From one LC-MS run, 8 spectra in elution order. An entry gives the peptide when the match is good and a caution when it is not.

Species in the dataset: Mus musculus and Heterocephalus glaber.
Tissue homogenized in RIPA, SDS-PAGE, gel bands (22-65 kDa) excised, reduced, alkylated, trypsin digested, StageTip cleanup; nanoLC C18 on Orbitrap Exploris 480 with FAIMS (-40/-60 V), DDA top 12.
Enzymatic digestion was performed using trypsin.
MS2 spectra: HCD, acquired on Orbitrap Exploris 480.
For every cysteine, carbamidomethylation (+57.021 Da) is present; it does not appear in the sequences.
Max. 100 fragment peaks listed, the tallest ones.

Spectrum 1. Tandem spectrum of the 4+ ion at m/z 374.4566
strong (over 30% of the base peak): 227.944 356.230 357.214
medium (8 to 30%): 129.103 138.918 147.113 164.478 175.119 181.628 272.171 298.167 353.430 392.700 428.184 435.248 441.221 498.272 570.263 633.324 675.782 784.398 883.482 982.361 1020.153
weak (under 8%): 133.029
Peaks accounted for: 175.12 -> y1 | 441.22 -> y3 | 570.26 -> y4 | 784.40 -> y6 | 392.70 -> y6++ | 498.27 -> b4-NH3 | 298.17 -> b5-NH3++
Interpretation: KRTEPVTLEHER, probability 90%
Theoretical neutral mass: 1493.7950 Da | Bonds covered: 4 of 11 | Order not shown by the fragments: K1-V6, T7-L8, H10-E11

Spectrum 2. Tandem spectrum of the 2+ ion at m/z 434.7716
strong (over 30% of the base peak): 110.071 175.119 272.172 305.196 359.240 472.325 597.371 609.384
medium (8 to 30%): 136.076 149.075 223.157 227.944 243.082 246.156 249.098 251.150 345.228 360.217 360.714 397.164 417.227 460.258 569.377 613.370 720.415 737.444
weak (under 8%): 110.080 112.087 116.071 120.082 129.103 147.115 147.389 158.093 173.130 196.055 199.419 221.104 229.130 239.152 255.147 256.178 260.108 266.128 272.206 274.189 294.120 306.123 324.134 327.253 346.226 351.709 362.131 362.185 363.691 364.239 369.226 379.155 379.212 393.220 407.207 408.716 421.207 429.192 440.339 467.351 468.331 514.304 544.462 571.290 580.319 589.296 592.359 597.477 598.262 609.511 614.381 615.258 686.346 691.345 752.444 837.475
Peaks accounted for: 175.12 -> y1 | 272.17 -> y2 | 514.30 -> y4 | 613.37 -> y5 | 256.18 -> b2 | 468.33 -> b4 | 597.37 -> b5 | 158.09 -> y1-NH3 | 255.15 -> y2-NH3 | 752.44 -> y6-NH3 | 239.15 -> b2-NH3 | 327.25 -> a3 | 440.34 -> a4 | 569.38 -> a5 | 112.09 -> Imm-R-NH3
Interpretation: VRVIEPR, probability 80%
Probably co-isolated: MQHLIAR (2+, m/z 434.75): 246.16 -> y2 | 260.11 -> b2 | 359.24 -> y3 | 397.16 -> b3 | 472.33 -> y4 | 609.38 -> y5 | 737.44 -> y6

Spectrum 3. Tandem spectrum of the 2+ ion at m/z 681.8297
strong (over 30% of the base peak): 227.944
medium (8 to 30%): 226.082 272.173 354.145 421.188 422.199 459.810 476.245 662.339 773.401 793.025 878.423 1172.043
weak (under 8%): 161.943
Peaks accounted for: 476.25 -> y4 | 662.34 -> y6 | 878.42 -> y8 | 226.08 -> b2-H2O | 354.15 -> b3-H2O
Interpretation: ENQLSESVSQNK, probability 90%
Theoretical neutral mass: 1361.6423 Da | Bonds covered: 3 of 11 | Order not shown by the fragments: E1-L4, S5-E6, S7-V8, S9-K12

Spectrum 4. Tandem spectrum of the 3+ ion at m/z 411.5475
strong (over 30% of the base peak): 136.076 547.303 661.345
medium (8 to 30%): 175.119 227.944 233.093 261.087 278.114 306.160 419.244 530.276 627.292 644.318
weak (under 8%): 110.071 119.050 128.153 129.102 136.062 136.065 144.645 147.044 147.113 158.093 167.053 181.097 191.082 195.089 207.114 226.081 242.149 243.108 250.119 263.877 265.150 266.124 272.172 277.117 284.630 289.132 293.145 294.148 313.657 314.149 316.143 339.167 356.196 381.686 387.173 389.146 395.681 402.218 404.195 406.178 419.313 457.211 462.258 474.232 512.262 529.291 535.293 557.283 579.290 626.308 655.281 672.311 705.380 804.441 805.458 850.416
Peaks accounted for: -
Interpretation: unassigned

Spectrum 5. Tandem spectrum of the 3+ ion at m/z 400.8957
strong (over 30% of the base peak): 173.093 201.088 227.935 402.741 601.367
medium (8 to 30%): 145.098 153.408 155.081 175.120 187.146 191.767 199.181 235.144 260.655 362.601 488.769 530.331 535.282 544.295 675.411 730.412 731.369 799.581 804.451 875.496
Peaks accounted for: -
Interpretation: unknown

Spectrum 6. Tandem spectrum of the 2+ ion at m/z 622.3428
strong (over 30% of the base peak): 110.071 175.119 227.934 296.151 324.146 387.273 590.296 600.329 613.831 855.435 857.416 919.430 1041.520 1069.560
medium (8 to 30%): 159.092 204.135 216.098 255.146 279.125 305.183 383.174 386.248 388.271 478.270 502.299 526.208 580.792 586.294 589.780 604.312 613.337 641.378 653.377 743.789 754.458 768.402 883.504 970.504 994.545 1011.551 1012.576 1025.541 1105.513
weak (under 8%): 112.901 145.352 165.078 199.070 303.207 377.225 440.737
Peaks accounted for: 175.12 -> y1 | 387.27 -> y3 | 502.30 -> y4 | 386.25 -> y6++ | 216.10 -> b2 | 586.29 -> b5 | 857.42 -> b7 | 970.50 -> b8 | 1069.56 -> b9 | 641.38 -> y5-NH3 | 754.46 -> y6-NH3 | 883.50 -> y7-NH3 | 1011.55 -> y8-NH3 | 199.07 -> b2-NH3 | 613.34 -> parent-H2O++ | 613.83 -> parent-NH3++
Interpretation: TNQEIRDIVR, probability 95%
Theoretical neutral mass: 1242.6680 Da | Bonds covered: 7 of 9 | Order not shown by the fragments: T1-N2, Q3-E4

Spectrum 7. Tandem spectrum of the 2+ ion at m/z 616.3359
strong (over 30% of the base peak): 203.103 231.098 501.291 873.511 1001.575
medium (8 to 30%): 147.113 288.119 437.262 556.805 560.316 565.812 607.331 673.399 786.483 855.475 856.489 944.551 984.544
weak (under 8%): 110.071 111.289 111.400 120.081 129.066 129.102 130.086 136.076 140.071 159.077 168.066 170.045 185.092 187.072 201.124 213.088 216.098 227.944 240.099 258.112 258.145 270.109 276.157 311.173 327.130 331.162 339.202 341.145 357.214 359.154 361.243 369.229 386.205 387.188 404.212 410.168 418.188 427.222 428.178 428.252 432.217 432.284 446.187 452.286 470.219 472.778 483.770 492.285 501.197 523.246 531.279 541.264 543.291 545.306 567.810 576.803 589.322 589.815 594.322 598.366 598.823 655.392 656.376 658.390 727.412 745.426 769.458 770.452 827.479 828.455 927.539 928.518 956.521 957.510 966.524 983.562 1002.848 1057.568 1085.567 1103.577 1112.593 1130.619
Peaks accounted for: -
Interpretation: not identified

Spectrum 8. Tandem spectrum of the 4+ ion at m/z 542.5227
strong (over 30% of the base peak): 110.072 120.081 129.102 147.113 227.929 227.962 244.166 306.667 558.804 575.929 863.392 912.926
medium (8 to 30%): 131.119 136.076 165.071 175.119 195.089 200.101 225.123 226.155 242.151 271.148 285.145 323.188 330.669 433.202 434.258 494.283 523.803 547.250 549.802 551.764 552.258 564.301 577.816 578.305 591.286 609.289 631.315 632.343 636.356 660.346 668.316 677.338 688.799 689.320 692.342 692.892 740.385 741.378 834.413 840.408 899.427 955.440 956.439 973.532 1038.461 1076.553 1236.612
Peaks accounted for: 147.11 -> y1 | 244.17 -> y2 | 523.80 -> y9++ | 740.39 -> y12++ | 677.34 -> y17+++ | 195.09 -> b2 | 323.19 -> b3 | 863.39 -> b14++ | 575.93 -> b14+++ | 912.93 -> b15++ | 129.10 -> y1-H2O | 226.16 -> y2-H2O | 110.07 -> Imm-H | 136.08 -> Imm-Y
Interpretation: HGKYMACCLLYRGDVVPK, probability 95%
Theoretical neutral mass: 2166.0537 Da | Bonds covered: 9 of 17 | Order not shown by the fragments: Y4-A6, C7-L9, L10-D14